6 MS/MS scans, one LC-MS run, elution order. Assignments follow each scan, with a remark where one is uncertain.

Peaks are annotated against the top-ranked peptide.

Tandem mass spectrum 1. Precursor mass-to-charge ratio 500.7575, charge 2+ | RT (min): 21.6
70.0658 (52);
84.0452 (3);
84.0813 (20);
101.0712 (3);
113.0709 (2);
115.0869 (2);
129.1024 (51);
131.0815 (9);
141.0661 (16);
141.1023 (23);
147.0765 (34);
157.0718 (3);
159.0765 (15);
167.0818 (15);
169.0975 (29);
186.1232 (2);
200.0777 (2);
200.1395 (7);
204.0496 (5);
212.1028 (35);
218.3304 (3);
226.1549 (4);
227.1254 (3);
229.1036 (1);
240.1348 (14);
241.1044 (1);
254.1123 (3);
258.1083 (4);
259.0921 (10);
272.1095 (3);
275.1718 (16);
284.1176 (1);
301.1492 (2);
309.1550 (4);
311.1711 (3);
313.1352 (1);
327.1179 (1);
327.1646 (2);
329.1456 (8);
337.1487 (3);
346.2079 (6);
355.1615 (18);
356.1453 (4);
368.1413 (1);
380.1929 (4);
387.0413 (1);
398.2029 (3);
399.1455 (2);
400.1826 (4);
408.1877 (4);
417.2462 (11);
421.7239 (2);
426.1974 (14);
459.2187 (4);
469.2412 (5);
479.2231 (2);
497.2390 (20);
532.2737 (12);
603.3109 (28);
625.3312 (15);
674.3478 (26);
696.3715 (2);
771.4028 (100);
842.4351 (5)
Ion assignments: 70.07 [imm P], 141.10 [a2], 147.08 [y2], 169.10 [b2], 240.13 [b3], 301.15 [y4-H2O], 309.16 [b4-H2O], 327.16 [b4], 380.19 [b5-H2O], 398.20 [b5], 469.24 [b6], 532.27 [y7], 603.31 [y8], 674.35 [y9]
Candidates, best first: {"PAASAAAAAATAG": 0.90}

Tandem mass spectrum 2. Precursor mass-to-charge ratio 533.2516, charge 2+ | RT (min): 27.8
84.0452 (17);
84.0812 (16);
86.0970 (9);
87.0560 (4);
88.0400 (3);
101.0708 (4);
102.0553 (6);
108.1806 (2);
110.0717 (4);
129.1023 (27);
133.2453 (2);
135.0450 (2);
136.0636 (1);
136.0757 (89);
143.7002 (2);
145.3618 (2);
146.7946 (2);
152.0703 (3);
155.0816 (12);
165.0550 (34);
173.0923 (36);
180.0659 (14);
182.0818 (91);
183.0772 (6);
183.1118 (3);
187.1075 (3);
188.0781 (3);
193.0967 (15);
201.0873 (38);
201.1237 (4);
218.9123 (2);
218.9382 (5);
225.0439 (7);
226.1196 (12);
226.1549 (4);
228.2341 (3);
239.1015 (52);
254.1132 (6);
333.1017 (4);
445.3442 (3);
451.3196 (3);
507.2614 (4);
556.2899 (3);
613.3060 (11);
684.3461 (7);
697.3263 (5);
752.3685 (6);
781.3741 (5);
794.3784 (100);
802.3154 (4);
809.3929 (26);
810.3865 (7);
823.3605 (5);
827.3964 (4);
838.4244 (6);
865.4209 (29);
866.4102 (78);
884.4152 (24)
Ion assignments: 84.05 [imm E-H2O], 102.06 [a1], 136.08 [imm Y], 173.09 [a2], 182.08 [y1], 183.08 [b2-H2O], 201.09 [b2], 239.10 [y2], 254.11 [b3-H2O], 507.26 [b5-H2O], 697.33 [y7], 752.37 [b8-H2O], 794.38 [y8], 809.39 [b9-H2O], 810.39 [b9-NH3], 827.40 [b9], 865.42 [y9], 866.41 [b10-H2O], 884.42 [b10]
Candidates, best first: {"EAAPRTSGGGY": 0.90}

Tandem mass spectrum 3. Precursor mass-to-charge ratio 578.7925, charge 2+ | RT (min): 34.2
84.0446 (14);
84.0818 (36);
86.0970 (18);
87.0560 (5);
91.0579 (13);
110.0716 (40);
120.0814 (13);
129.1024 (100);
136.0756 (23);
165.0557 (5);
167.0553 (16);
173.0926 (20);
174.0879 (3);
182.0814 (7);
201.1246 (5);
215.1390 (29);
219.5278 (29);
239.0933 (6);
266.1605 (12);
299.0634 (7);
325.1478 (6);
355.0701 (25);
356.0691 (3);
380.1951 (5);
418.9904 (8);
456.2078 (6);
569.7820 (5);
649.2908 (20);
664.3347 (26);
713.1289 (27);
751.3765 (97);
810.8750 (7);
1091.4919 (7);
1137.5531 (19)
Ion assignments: no ion series assigned
Candidates, best first: no reliable match

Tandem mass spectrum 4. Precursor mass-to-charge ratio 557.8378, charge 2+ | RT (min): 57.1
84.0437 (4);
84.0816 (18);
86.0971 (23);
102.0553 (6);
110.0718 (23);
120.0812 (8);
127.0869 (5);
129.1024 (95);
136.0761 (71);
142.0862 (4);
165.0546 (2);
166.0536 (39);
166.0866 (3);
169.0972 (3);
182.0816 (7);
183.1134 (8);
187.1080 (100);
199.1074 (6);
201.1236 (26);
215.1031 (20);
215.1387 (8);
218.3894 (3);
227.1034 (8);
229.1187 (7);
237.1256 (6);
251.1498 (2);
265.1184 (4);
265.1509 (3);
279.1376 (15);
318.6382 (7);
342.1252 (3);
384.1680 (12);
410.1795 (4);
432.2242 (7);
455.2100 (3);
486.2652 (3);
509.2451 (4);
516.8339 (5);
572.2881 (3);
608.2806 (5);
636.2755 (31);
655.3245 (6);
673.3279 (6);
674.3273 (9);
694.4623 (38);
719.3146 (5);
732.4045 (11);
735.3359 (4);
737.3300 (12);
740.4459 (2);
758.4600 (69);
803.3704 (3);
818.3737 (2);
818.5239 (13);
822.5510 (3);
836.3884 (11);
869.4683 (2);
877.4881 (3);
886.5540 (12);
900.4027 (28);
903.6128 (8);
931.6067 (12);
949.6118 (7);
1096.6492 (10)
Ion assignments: 84.04 [imm E-H2O], 84.08 [imm K-NH3], 86.10 [imm L/I], 102.06 [a1], 166.05 [y1], 201.12 [a2], 215.14 [y2-CH4SO], 229.12 [b2], 279.14 [y2], 694.46 [y6-CH4SO], 758.46 [y6], 818.52 [b7-H2O], 822.55 [y7-CH4SO], 886.55 [y7], 931.61 [b8-H2O], 949.61 [b8]
Candidates, best first: {"EVKPRILLM(ox)": 0.65}

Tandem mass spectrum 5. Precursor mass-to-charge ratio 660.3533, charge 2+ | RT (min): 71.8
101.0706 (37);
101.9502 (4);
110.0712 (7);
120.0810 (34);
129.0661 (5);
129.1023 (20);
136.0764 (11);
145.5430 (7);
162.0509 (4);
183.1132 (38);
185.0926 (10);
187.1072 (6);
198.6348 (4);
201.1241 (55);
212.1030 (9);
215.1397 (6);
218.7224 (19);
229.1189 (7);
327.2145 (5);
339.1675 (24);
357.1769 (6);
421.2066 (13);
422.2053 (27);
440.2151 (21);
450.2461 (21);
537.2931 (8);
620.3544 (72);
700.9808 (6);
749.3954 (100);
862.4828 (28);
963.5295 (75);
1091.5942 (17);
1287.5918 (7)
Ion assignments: no ion series assigned
Candidates, best first: no peptide assigned

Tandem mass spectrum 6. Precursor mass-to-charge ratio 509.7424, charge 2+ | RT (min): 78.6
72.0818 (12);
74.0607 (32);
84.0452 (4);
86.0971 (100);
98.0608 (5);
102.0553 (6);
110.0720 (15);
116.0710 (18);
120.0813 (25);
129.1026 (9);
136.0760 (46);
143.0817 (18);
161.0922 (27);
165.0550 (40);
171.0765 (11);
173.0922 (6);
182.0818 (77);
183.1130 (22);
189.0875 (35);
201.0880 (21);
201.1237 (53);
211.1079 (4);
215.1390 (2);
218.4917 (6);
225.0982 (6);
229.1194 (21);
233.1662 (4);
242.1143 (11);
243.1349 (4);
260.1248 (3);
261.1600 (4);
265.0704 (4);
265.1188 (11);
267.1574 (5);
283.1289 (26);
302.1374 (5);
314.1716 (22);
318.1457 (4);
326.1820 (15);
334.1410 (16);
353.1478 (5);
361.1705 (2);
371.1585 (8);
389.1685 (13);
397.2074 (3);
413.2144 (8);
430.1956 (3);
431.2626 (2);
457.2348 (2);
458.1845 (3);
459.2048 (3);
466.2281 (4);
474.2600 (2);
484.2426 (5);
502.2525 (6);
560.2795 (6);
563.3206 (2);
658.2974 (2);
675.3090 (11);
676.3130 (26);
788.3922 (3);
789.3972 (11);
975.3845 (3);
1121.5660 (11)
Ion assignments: 74.06 [imm T], 84.05 [imm E-H2O], 86.10 [imm L/I], 102.06 [imm E], 120.08 [imm F], 136.08 [imm Y], 161.09 [a2], 171.08 [b2-H2O], 173.09 [int TA], 182.08 [y1], 189.09 [b2], 201.09 [int AE], 215.14 [int EL-CO], 233.17 [int LF-CO], 242.11 [b3-H2O], 243.13 [int EL], 260.12 [b3], 261.16 [int LF], 265.12 [y2-H2O], 283.13 [y2], 302.14 [int TAE], 314.17 [int AEL], 361.17 [a4], 371.16 [b4-H2O], 389.17 [b4], 474.26 [a5], 484.24 [b5-H2O], 502.25 [b5]
Candidates, best first: {"STAELFSTY": 0.98}

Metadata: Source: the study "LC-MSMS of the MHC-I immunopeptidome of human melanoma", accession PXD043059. Material from Homo sapiens was analysed. Recorded for this sample: extract: MHC class I immunoprecipitated peptides. Prep note: protease digestion skipped. Mass spectrometer: orbitrap.